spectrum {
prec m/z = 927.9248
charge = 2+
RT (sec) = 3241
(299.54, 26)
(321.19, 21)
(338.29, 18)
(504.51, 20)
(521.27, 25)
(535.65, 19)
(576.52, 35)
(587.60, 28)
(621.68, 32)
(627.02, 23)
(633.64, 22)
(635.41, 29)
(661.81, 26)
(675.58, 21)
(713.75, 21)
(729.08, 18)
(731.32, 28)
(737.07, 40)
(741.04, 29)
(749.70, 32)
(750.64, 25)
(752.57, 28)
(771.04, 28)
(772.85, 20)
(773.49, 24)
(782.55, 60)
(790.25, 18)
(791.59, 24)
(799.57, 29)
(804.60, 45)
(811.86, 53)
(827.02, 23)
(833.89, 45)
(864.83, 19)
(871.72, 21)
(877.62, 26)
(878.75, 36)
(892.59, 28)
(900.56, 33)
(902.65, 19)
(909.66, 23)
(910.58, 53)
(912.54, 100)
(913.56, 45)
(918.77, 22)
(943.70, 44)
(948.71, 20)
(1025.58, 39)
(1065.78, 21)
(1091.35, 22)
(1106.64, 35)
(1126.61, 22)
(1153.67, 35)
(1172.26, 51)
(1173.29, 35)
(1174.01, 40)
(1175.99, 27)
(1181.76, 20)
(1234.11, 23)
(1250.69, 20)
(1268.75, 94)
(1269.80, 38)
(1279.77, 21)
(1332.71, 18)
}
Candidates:
#1 TIQMIDEFSDVNEGEK (90%)
Precursor mass error: -0.1 ppm
Intensity explained: 18%
Species: Drosophila melanogaster
Stretches of unproven order: T1-I5, E7-F8, N12-K16
Interpreted peaks:
1268.75: y11+
1269.80: y11+ M+1
1153.67: y10+
576.52: y5+
587.60: b5+
877.62: y8+
773.49: y7-NH3+
675.58: y6+
1279.77: b11+
1065.78: b9+
1250.69: y11-H2O+

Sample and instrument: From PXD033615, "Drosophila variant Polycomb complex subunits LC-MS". Species sampled: Drosophila melanogaster. Sample details: material: embryo nuclear extract; time: 12 to 24 h embryos; treatment: bait Ez and Jarid2 (split-tag); genotype: split-tag transgenic line; method: split-tag affinity purification. For digestion, trypsin was used. MS/MS fragmentation: CID. Fragment masses are of low resolution, good to about 0.5 m/z.